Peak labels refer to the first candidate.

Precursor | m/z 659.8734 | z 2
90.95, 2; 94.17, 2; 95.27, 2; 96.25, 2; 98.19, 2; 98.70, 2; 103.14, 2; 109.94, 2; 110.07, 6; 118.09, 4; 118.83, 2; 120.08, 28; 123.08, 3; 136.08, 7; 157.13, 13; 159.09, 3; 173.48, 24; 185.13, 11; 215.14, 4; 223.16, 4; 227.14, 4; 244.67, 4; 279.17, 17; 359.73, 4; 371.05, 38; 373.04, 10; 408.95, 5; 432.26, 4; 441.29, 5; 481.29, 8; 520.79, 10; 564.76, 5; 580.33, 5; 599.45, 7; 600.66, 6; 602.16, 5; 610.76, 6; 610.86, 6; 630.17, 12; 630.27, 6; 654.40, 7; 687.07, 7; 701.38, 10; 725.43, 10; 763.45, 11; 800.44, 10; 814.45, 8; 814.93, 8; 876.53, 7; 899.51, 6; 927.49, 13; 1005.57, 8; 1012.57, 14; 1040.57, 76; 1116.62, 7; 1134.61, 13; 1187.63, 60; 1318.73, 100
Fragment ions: {"279.17": "y2", "763.45": "y6", "876.53": "y7", "1005.57": "y8", "1134.61": "y9", "185.13": "b2", "927.49": "b8", "1040.57": "b9", "520.79": "b9^2+", "1187.63": "b10", "1116.62": "y9-H2O", "157.13": "a2", "1318.73": "parent", "120.08": "immonium F"}
Assignment: ALEELSRQLFL - high, 99%
PTMs: none | Molecular formula: C60H99N15O18 | Calculated mass: 1317.7293 Da | Precursor mass error: +2.3 ppm | Share of listed intensity explained: 56% | Bond coverage: 7 of 10 | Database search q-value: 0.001 | Stretches of unproven order: A1-L2, S6-Q8

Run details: Organism(s): Homo sapiens. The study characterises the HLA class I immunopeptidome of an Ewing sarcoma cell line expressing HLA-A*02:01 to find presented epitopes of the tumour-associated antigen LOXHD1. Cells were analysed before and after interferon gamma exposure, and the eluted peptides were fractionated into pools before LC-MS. The experiment did not involve protease digestion of the sample. Analysis was carried out on Orbitrap Fusion.